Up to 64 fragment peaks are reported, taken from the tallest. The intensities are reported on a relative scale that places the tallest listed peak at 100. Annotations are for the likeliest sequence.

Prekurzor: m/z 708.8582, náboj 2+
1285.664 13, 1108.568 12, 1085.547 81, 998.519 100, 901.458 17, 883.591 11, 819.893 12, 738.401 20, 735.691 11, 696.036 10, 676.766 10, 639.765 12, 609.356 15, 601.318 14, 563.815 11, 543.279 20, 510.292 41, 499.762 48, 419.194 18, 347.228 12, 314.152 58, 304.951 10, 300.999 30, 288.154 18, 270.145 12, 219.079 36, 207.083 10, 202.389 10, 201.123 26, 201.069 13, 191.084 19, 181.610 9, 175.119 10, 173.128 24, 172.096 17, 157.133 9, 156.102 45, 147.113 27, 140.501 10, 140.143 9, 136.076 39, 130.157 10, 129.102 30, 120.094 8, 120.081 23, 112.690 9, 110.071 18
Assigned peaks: 147.113 y_1 +K, 347.228 y_2 +K(lac), 510.292 y_3 +Y, 609.356 y_4 +V, 738.401 y_5 +E, 901.458 y_6 +Y, 998.519 y_7 +P, 499.762 y_7 2+, 1085.547 y_8 +S, 543.279 y_8 2+, 1285.664 y_10 +SI, 219.079 b_2 +MS, 419.194 b_4 +IS, 129.102 y_1-H2O, 201.069 b_2-H2O, 314.152 b_3-H2O, 191.084 a_2, 173.128 internal SI-CO, 201.123 internal SI, 270.145 internal SIS-H2O, 288.154 internal SIS, 136.076 Y immonium
Peptide call: MSISPYEVYK(lac)K (90%)
PTMs: lactylation on K10
Molecular formula: C65H101N13O20S
Monoisotopic mass: 1415.7007 Da
Precursor mass error: +0.8 ppm
Explained intensity: 67%
Cleavages seen: 10 of 10
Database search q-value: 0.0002
From protein: D-arabitol-phosphate dehydrogenase (LOC113211191, A0A6J1SWI7)
Observed mass: 1415.702 Da

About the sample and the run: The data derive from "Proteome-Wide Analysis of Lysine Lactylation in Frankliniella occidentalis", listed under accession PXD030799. This one is from Frankliniella sp. BIOUG14947-G11. The sample: material: whole insect; extract: anti-lactyllysine immunoaffinity enrichment. Proteolytic enzyme: trypsin. The fragmentation method was HCD, and the measurements were made on Q Exactive HF.